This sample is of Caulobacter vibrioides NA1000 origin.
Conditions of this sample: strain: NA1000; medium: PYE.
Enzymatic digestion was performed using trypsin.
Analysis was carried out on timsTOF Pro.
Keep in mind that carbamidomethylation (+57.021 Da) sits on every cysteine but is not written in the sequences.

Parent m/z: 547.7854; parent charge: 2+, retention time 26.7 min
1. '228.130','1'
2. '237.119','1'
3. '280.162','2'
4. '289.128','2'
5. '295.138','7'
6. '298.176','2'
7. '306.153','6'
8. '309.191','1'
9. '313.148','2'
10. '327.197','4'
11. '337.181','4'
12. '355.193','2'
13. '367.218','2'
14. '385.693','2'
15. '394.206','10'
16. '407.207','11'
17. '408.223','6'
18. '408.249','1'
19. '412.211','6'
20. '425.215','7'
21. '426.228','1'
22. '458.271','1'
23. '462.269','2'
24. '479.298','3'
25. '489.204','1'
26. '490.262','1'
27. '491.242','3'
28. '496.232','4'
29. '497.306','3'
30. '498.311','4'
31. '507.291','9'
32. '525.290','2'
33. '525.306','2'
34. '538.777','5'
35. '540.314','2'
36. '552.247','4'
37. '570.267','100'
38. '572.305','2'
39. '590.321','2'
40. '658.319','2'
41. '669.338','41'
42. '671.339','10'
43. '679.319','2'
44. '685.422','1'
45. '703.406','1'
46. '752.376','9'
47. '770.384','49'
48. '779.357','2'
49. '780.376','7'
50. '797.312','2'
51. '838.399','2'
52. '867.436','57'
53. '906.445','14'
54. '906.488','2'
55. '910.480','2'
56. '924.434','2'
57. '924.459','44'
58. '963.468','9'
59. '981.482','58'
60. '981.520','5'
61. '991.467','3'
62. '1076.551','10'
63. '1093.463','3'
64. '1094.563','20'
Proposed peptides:
  LGGPTVYTMR, 99%
Modified residues: none; Elemental formula: C48H79N13O14S; Matched intensity: 78%; Cleavages seen: 7 of 9; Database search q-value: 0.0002; Measured neutral mass: 1093.556 Da; Order taken from the database: T8-R10
Peak labels: b3+ (228.130), y2-NH3+ (289.128), internal-PTV (298.176), internal-GGPT (313.148), y6++ (385.693), y3+ (407.207), b5-H2O+ (408.223), y7-H2O++ (425.215), b5+ (426.228), y9++ (491.242), a6+ (497.306), b6-H2O+ (507.291), b6+ (525.306), parent-H2O++ (538.777), y4+ (570.267), y5+ (669.338), y6-H2O+ (752.376), y6+ (770.384), y7+ (867.436), y8-H2O+ (906.445), y8+ (924.459), y9-H2O+ (963.468), y9+ (981.482), parent+ (1094.563)